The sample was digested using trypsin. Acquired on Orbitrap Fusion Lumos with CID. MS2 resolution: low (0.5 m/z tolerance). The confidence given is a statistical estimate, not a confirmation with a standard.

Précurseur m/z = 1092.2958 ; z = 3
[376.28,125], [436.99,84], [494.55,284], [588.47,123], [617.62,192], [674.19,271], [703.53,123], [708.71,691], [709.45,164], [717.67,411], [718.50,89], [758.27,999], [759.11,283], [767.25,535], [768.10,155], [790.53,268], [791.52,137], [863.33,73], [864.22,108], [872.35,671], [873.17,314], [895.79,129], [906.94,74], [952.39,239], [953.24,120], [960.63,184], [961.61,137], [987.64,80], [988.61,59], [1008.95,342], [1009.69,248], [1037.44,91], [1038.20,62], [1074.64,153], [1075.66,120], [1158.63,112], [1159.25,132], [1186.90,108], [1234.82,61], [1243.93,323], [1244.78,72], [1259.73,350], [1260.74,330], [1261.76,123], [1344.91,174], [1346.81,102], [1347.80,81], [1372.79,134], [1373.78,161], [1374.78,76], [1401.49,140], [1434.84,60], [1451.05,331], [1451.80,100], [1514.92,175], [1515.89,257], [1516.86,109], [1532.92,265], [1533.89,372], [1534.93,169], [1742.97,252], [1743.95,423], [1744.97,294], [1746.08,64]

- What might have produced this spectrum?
  1. [+229.1629]-GIK[+229.1629]DDVFLSVPC[+57.0215]ILGQNGISDLVK[+229.1629] (99%)

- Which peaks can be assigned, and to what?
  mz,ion
376.28,y(1)
436.99,b(4) 2+
494.55,b(5) 2+
588.47,y(3)
617.62,b(7) 2+
674.19,b(8) 2+
703.53,y(4)
717.67,b(9) 2+
767.25,b(10) 2+
790.53,y(5)
791.52,y(5) isotope
872.35,y(14) 2+
895.79,b(12) 2+
952.39,b(13) 2+
960.63,y(7)
961.61,y(7) isotope
987.64,b(5)
988.61,b(5) isotope
1008.95,b(14) 2+
1037.44,b(15) 2+
1074.64,y(8)
1075.66,y(8) isotope
1158.63,b(17) 2+
1186.90,b(18) 2+
1259.73,y(10)
1260.74,y(10) isotope
1346.81,b(8)
1347.80,b(8) isotope
1372.79,y(11)
1514.92,b(10)-H2O
1515.89,b(10)-NH3
1516.86,b(10)-NH3 isotope
1532.92,b(10)
1742.97,y(14)